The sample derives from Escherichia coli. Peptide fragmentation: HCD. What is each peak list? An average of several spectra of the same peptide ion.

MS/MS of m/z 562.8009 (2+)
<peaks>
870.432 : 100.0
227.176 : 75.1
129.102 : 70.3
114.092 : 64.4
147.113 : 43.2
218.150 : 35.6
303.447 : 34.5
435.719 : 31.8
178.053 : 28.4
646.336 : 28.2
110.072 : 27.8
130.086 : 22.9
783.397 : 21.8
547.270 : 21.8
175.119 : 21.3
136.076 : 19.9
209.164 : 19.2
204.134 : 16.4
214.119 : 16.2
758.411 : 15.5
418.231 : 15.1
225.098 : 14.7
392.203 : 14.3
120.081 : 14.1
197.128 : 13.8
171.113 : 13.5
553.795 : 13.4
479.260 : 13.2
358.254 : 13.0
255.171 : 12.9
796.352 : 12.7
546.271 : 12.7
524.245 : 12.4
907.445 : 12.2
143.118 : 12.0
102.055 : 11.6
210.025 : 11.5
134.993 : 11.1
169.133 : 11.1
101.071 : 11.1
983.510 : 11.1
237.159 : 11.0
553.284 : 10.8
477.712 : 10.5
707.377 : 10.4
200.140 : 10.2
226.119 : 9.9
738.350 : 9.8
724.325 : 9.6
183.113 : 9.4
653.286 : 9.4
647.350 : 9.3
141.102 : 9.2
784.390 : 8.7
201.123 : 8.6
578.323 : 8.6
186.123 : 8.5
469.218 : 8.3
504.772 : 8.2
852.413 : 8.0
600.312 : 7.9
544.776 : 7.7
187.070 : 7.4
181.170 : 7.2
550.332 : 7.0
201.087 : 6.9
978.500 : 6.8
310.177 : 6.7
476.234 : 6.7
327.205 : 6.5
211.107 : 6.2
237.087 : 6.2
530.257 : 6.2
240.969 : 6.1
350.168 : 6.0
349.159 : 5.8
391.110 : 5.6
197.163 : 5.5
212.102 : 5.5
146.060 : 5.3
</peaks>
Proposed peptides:
#1 (ac)-VISHVEAEAK (confidence 0.99)
Molecular formula: C49H81N13O17 | Monoisotopic mass: 1123.5873 Da | Share of listed intensity explained: 59% | Backbone bonds with an ion: 8 of 9
Matched peaks: 870.432 -> y8; 227.176 -> a2; 129.102 -> y1-H2O; 114.092 -> a1; 147.113 -> y1; 218.150 -> y2; 435.719 -> y8^2; 646.336 -> y6; 110.072 -> imm H; 130.086 -> y1-NH3; 783.397 -> y7; 547.270 -> y5; 418.231 -> y4; 225.098 -> int(SH); 392.203 -> y7^2; 553.795 -> prec-H2O^2; 479.260 -> b4; 255.171 -> b2; 907.445 -> b8; 102.055 -> imm E; 983.510 -> y9; 237.159 -> b2-H2O; 707.377 -> b6; 200.140 -> y2-H2O; 647.350 -> y6 13C; 784.390 -> y7 13C; 201.123 -> y2-NH3; 578.323 -> b5; 852.413 -> y8-H2O; 550.332 -> a5; 201.087 -> int(EA); 978.500 -> b9; 530.257 -> y5-NH3